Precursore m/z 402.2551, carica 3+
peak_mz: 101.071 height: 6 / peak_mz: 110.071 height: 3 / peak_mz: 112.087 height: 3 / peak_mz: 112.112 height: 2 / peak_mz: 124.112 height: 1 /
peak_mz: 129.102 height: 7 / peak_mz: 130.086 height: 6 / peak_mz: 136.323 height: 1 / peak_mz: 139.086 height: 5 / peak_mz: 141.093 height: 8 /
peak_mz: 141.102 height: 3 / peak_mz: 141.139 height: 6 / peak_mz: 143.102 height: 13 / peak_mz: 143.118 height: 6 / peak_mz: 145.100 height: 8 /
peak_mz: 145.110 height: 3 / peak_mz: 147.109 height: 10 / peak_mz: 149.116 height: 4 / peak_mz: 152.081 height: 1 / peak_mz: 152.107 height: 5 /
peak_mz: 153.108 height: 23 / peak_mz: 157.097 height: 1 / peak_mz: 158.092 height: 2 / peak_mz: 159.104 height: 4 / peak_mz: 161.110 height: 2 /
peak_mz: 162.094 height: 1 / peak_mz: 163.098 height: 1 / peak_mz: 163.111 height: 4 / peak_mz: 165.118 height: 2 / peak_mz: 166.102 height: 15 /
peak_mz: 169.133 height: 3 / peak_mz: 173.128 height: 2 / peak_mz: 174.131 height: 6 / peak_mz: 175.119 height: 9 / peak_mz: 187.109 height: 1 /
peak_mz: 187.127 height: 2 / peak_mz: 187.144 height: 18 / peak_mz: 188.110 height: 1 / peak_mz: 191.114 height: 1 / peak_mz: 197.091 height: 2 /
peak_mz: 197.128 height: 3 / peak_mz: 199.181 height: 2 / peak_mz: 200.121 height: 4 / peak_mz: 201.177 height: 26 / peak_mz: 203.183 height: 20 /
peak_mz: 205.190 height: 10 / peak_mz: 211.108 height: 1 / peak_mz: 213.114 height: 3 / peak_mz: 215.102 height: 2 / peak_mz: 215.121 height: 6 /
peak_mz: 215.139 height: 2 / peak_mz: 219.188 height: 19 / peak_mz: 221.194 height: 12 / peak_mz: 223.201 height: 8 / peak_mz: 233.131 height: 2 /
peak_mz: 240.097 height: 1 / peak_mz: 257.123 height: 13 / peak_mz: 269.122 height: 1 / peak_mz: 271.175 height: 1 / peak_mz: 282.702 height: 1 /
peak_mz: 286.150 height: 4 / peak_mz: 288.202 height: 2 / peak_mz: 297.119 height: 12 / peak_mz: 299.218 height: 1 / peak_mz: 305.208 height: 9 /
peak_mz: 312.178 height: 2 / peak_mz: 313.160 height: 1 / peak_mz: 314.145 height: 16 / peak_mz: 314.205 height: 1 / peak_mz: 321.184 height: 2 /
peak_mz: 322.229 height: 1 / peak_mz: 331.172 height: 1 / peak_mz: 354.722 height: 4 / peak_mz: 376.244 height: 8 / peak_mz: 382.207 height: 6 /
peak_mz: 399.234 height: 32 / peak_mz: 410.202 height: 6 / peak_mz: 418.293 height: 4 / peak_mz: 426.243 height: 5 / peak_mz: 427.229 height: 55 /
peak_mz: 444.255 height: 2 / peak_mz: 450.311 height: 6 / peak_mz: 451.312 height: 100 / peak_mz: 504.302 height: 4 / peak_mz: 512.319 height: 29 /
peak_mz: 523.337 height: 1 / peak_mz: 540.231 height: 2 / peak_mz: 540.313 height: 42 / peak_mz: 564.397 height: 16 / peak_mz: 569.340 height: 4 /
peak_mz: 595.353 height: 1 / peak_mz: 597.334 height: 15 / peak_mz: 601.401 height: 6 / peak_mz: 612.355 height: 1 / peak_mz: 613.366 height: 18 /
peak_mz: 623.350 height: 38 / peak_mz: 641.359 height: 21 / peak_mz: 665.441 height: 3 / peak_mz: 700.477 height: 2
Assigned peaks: 451.312 is y1 +K[iTRAQ8plex] | 564.397 is y2 +L | 282.702 is y2(2+) | 399.234 is b3 +LRE | 200.121 is b3(2+) | 512.319 is b4 +I | 641.359 is b5 +E | 321.184 is b5(2+) | 382.207 is b3-NH3 | 191.114 is b3-H2O(2+) | 623.350 is b5-H2O | 312.178 is b5-H2O(2+) | 613.366 is a5 | 112.087 is imm R-NH3
Match: LREIELK[iTRAQ8plex]
ID confidence: long shot
Competing matches: IRELELK[iTRAQ8plex] - long shot; IREIELK[iTRAQ8plex] - long shot
The sequence fits with Ile and with Leu.

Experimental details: Digestion protease: trypsin. Instrument of acquisition: Q Exactive.